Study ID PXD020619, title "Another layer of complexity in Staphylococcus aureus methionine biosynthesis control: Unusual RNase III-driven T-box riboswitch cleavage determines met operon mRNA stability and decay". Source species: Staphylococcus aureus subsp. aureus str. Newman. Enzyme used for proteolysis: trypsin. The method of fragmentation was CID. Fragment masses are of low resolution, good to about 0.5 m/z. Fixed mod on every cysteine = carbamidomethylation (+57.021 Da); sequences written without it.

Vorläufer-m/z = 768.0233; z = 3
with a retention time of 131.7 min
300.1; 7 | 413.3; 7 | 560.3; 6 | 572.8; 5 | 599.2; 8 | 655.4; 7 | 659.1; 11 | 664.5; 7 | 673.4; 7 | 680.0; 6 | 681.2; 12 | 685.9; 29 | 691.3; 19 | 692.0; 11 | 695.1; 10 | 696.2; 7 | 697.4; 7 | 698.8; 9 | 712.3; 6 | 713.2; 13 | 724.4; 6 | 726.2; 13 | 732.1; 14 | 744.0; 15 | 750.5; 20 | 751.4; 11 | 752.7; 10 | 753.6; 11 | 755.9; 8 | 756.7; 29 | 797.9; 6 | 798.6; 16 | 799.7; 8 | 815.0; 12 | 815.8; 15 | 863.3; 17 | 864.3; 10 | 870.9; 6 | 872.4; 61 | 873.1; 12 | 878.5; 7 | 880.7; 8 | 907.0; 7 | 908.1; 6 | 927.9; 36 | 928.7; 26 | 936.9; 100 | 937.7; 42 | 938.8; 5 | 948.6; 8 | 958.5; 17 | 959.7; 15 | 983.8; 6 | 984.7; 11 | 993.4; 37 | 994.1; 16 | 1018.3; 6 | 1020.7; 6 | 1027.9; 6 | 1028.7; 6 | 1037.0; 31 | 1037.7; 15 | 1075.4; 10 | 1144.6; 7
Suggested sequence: DDSLENTFHVWCTSDNLLK[Label:13C(6)15N(2)]
Certainty: confident, 99%
PTMs: a heavy SILAC label on K19 | Molecular formula: C93[13C]6H148N24[15N]2O35S | Monoisotopic mass: 2301.0463 Da | Error: +0.8 ppm | Share of listed intensity explained: 37% | Bond coverage: 9 of 18
Explained peaks: 300.1 = b_3-H2O, 413.3 = b_4-H2O, 560.3 = b_5, 572.8 = y_9²⁺, 697.4 = y_6, 744.0 = b_12-H2O²⁺, 752.7 = b_12²⁺, 798.6 = y_7, 799.7 = y_7 isotope, 815.0 = y_13²⁺, 872.4 = y_14²⁺, 936.9 = y_15²⁺, 958.5 = y_8, 993.4 = y_16²⁺, 1037.0 = y_17²⁺, 1144.6 = y_9